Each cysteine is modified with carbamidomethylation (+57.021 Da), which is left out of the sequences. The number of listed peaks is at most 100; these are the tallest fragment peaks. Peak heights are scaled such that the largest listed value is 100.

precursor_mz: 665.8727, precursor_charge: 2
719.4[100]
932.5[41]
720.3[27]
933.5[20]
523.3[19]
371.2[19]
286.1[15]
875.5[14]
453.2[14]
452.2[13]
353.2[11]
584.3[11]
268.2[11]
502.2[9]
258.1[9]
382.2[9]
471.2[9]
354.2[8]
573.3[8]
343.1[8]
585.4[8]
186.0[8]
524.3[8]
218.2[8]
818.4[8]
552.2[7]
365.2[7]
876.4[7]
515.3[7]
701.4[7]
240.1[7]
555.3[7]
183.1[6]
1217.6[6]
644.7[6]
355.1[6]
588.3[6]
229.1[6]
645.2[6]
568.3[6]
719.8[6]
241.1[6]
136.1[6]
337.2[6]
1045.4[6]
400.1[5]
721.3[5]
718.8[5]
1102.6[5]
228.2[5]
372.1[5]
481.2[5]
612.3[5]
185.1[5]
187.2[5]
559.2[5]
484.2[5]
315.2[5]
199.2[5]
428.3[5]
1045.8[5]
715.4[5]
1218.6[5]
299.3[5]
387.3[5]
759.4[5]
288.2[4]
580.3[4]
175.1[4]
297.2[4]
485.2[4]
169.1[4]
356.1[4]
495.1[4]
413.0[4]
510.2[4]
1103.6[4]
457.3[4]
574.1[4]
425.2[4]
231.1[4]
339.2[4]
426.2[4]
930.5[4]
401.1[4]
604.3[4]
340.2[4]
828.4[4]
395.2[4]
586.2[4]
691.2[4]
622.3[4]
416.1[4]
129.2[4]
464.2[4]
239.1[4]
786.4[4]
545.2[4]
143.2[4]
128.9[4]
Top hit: LN[+0.9840]GLGGVPVASFAK
Estimated probability: 98%
Modified residues: deamidation on N2 | Theoretical neutral mass: 1329.7293 Da | Error: +1.2 ppm | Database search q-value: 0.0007 | Measured neutral mass: 1329.731 Da | Order taken from the database: A13-K14
What each peak is: 218.2: y2 | 229.1: b2 | 258.1: a3 | 268.2: b3-H2O | 286.1: b3 | 365.2: y3 | 371.2: a4 | 382.2: b4-NH3 | 428.3: a5 | 452.2: y4 | 523.3: y5 | 524.3: y5 M+1 | 584.3: a7 | 604.3: y6-H2O | 612.3: b7 | 622.3: y6 | 701.4: y7-H2O | 719.4: y7 | 818.4: y8 | 875.5: y9 | 876.4: y9 M+1 | 932.5: y10 | 933.5: y10 M+1 | 1102.6: y12 | 1103.6: y12 M+1 | 1217.6: y13 | 1218.6: y13 M+1

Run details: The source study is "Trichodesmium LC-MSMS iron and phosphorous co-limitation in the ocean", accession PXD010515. The sample derives from Trichodesmium erythraeum IMS101. Sample details: strain: IMS101. Peptides were generated by digestion with trypsin. For these measurements the instrument was Orbitrap Fusion. MS2 resolution: low (0.5 m/z tolerance).